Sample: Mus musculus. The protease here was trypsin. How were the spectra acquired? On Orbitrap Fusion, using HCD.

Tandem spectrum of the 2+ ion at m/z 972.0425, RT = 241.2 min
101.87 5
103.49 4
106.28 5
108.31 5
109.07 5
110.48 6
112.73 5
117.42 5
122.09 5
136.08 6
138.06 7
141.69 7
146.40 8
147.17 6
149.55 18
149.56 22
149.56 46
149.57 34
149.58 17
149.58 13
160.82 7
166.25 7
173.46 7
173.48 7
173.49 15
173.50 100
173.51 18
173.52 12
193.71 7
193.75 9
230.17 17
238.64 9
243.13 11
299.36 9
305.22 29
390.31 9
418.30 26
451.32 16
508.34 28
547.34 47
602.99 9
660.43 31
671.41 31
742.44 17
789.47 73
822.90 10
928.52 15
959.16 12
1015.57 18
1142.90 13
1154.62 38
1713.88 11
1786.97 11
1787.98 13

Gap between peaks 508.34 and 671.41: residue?
gap=163.07; residue=tyrosine (Y); residue mass=163.06

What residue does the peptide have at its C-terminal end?
Lysine, symbol K.

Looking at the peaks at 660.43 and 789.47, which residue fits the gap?
Gap of 129.04 observed, consistent with residue mass 129.04 for glutamate (E).

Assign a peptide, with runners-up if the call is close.
1. (+304.21)-LEIEPEWAYGK(+304.21), 99%

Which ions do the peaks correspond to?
{"b4": 789.47, "b2": 547.34, "y7": 1154.62, "b3": 660.43, "y3": 671.41, "whole tag": 305.22, "y2": 508.34, "b1": 418.30, "b6": 1015.57, "y4": 742.44, "y1": 451.32, "y5": 928.52, "a1": 390.31, "imm. Y": 136.08}

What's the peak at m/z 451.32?
The peak at m/z 451.32 is assigned to y1, which represents the last residue (K), charge 1+.

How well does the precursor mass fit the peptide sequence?
The calculated value is m/z 972.0421, and the resulting error is +0.4 ppm.

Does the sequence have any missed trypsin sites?
No missed sites.

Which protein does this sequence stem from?
Peptidyl-prolyl cis-trans isomerase FKBP3 (Fkbp3, Q62446), residues 190 to 200.